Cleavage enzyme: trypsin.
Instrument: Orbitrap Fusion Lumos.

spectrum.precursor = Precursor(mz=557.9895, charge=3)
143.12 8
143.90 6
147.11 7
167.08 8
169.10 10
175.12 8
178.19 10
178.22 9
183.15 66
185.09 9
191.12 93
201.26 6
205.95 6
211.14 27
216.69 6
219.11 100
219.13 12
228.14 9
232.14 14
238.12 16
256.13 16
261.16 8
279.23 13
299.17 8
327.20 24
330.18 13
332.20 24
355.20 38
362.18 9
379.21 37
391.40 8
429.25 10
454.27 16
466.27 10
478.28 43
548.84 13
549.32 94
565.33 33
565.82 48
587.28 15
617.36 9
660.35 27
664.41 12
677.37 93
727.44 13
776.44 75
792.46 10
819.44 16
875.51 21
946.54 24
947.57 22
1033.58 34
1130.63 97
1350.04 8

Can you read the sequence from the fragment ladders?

The precursor ion at m/z 557.9895 carries charge 3+, so its neutral mass is 1670.947 Da.

y ions in order from the C-terminus, measured from water plus a proton (19.018):
y1 175.12: +156.10 = R
y2 232.14: +57.02 = G
y3 379.21: +147.07 = F
y4 478.28: +99.07 = V
y5 549.32: +71.04 = A
y6 677.37: +128.05 = Q
y7 776.44: +99.07 = V
y8 875.51: +99.07 = V
y9 946.54: +71.03 = A
y10 1033.58: +87.04 = S
y11 1130.63: +97.05 = P
Spacing between the final y ion and MH+: 541.32 = a stretch that the mass alone does not identify

b series, N-terminal end first, starting from the mass of a proton (1.007):
b2 219.11: +218.10 = tentatively A + F, order unknown
b3 332.20: +113.09 = L/I
b4 429.25: +97.05 = P

Given the precursor mass, the b ion at 429.25 and the y ion at 1130.63 break bonds that are 113.08 apart: L/I

Partial sequence: {218.10}LPLPSAVVQAVFGR. Each L may be isoleucine.

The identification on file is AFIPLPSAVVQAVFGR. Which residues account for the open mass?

Gap 218.10 -> AF (218.106)
Calculated mass 1670.951 Da; observed 1670.947 Da.

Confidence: 0.99
What each peak is: y1 +R at 175.12, y2 +G at 232.14, y3 +F at 379.21, y4 +V at 478.28, y5 +A at 549.32, y6 +Q at 677.37, y7 +V at 776.44, y8 +V at 875.51, y9 +A at 946.54, y10 +S at 1033.58, y11 +P at 1130.63, y11++ at 565.82, b2 +AF at 219.11, b3 +I at 332.20, b4 +P at 429.25, y3-NH3 at 362.18, y6-NH3 at 660.35, y15-NH3++ at 792.46, a2 at 191.12, internal PS-H2O at 167.08, internal IP-CO at 183.15, internal PS at 185.09, internal IP at 211.14, internal VQ at 228.14, internal PSA-H2O at 238.12, internal PSA at 256.13, internal FI at 261.16, internal VQA at 299.17, internal VVQ at 327.20, internal PSAV at 355.20, internal PSAVV at 454.27, internal PLPSAV at 565.33